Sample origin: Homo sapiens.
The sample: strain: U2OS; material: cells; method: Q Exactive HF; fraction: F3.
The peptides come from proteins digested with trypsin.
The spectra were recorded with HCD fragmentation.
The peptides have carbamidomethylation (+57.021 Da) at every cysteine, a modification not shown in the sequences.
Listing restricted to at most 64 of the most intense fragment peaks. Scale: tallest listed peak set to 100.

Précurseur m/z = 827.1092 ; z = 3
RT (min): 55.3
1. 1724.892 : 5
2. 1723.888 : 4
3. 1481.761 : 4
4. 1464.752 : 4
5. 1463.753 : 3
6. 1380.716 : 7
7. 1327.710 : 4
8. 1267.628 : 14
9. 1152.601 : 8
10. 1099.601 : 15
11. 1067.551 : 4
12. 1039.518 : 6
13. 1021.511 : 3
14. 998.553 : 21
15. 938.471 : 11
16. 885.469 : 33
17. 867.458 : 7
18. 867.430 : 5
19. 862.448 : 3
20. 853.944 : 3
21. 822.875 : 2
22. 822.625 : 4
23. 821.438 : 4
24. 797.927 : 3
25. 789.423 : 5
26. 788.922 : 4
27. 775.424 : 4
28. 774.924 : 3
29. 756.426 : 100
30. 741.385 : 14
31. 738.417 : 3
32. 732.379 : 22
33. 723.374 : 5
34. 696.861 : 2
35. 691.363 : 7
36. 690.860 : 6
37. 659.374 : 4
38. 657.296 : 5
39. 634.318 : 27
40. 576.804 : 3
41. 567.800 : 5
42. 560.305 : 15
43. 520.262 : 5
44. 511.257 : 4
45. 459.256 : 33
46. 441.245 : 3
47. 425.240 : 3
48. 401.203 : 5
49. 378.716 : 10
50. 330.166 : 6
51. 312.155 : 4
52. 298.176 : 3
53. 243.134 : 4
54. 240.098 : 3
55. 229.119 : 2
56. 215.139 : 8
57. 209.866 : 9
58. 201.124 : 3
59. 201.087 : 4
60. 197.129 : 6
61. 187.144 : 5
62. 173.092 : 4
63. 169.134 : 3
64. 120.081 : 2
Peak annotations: 459.256 (y4) | 560.305 (y5) | 659.374 (y6) | 756.426 (y7) | 378.716 (y7++) | 885.469 (y8) | 998.553 (y9) | 1099.601 (y10) | 1327.710 (y12) | 201.087 (b2) | 657.296 (b6) | 867.430 (b8) | 938.471 (b9) | 1039.518 (b10) | 520.262 (b10++) | 1152.601 (b11) | 576.804 (b11++) | 1267.628 (b12) | 634.318 (b12++) | 1380.716 (b13) | 690.860 (b13++) | 1481.761 (b14) | 741.385 (b14++) | 797.927 (b15++) | 1723.888 (b16) | 862.448 (b16++) | 441.245 (y4-H2O) | 738.417 (y7-H2O) | 867.458 (y8-H2O) | 240.098 (b3-H2O) | 1021.511 (b10-H2O) | 511.257 (b10-H2O++) | 567.800 (b11-H2O++) | 1463.753 (b14-H2O) | 732.379 (b14-H2O++) | 788.922 (b15-H2O++) | 173.092 (a2) | 821.438 (precursor-NH3+++) | 169.134 (internal PV-CO) | 187.144 (internal TL-CO) | 197.129 (internal PV) | 201.124 (internal VT) | 215.139 (internal TL) | 229.119 (internal LD) | 243.134 (internal LE) | 298.176 (internal PVT) | 312.155 (internal TLD-H2O) | 330.166 (internal TLD) | 401.203 (internal ATLD) | 691.363 (b13++ iso1) | 789.423 (b15-H2O++ iso1) | 1464.752 (b14-H2O iso1) | 1724.892 (b16 iso1)
Suggested sequence: AEGENRPIATLDLTLEPVTPSQK (almost certain)
Calculated mass: 2478.2966 Da; Mass error: +3.7 ppm; Matched intensity: 92%; Taxon: Homo sapiens; Precursor neutral mass: 2478.306 Da; Order not shown by the fragments: A1-E2, G3-R6, P7-I8, P20-K23